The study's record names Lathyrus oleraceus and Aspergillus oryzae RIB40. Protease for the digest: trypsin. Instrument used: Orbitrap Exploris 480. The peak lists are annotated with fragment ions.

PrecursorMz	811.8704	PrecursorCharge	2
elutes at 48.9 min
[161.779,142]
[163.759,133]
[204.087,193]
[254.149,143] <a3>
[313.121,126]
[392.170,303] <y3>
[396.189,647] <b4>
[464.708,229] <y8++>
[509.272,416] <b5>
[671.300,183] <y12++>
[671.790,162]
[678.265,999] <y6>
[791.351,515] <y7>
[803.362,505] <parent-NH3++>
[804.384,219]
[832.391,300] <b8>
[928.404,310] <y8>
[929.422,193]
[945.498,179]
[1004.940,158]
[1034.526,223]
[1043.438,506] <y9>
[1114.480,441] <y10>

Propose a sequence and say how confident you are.
(-17.03)-QGINLADHIGNDC(+57.02)GR
Match confidence: secure, 99%
Next best: none in contention

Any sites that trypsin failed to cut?
Zero.